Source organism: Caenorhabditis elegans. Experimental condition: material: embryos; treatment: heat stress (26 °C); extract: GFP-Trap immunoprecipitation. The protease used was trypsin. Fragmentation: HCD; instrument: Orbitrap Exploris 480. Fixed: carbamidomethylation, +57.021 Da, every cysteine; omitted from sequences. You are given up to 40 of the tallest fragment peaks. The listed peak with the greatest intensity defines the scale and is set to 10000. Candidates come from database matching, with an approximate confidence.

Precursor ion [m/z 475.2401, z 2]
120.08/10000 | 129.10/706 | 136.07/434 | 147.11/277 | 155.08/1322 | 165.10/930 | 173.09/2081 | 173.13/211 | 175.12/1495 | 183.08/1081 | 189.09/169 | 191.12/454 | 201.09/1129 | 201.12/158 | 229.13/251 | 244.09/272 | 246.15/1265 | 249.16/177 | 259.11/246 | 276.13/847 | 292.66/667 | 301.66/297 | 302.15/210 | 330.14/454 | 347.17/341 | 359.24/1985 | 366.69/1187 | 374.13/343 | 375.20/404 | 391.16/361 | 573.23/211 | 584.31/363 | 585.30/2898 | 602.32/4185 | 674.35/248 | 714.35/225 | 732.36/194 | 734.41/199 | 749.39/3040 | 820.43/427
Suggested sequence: EAFQDLAR
Confidence in the match: secure
Runners-up: none
Modified residues: none
Chemical formula: C41H64N12O14
Error: -0.9 ppm
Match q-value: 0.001
Neutral mass: 948.466 Da
Order not shown by the fragments: Q4-D5
Fragment ions:
120.08	Imm-F
602.32	y5
749.39	y6
585.30	y5-17
173.09	a2
359.24	y3
175.12	y1
246.15	y2
366.69	y6-17^2
201.09	b2
183.08	b2-18
276.13	internal-FQ
292.66	y5-18^2
330.14	b3-18
820.43	y7
375.20	y6^2
584.31	y5-18
391.16	internal-FQD
347.17	internal-AFQ
301.66	y5^2
244.09	internal-QD
229.13	y2-17
573.23	b5-18
732.36	y6-17